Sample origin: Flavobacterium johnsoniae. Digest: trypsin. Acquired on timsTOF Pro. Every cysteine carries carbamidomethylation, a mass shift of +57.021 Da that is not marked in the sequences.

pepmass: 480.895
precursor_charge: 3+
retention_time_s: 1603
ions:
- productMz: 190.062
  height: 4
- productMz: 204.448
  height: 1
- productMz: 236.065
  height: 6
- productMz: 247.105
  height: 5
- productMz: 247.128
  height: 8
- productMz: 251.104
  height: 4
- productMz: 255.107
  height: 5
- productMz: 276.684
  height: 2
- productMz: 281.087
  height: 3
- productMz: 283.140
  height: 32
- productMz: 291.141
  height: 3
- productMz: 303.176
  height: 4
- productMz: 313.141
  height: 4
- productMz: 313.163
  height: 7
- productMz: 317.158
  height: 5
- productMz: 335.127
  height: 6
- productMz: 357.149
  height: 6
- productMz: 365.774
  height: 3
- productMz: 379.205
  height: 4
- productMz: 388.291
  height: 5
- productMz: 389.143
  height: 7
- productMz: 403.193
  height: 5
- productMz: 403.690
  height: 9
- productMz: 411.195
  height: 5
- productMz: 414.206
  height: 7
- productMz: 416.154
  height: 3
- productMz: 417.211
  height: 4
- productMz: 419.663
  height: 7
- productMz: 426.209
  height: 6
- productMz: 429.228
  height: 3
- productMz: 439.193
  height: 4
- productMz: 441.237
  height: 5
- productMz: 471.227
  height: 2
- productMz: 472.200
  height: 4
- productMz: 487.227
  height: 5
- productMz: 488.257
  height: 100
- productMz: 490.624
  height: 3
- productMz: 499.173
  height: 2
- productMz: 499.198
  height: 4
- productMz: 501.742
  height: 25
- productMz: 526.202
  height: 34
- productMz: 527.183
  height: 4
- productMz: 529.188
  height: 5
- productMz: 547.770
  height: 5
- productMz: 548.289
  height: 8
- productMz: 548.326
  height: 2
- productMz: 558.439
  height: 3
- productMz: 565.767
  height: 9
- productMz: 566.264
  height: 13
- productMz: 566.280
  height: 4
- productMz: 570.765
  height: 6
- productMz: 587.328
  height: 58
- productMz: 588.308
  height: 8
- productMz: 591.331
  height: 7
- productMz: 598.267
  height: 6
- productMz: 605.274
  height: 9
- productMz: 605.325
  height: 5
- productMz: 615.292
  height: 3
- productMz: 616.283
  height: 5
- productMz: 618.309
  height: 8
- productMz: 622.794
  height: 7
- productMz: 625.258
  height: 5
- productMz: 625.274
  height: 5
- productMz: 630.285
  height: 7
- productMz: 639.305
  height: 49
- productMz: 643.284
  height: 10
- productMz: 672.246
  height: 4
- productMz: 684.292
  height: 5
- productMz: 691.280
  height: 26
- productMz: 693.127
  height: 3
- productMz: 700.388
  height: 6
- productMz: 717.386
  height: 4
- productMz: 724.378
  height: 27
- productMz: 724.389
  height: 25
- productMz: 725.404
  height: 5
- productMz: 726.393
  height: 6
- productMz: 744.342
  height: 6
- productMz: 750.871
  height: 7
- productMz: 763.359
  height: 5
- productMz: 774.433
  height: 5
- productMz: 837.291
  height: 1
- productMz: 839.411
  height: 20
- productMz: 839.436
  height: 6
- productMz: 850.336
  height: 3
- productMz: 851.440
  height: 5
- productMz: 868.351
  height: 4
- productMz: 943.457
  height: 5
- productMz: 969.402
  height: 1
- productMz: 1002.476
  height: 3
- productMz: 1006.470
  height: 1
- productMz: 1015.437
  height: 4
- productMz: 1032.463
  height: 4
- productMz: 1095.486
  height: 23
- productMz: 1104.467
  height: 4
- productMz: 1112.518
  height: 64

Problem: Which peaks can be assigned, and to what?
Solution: 283.140 -> a2 | 303.176 -> y3 | 414.206 -> y4-17 | 416.154 -> YDH internal | 439.193 -> b3 | 471.227 -> y5-17 | 488.257 -> y5 | 501.742 -> y9^2 | 565.767 -> y10^2 | 587.328 -> y6 | 598.267 -> b10^2 | 625.274 -> b11-17^2 | 639.305 -> y11^2 | 724.389 -> y7 | 839.411 -> y8 | 1002.476 -> y9 | 1112.518 -> y10-18

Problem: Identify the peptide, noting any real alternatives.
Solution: YFQYDHVGQGAR - 99%

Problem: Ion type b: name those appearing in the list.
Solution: b3 and b10.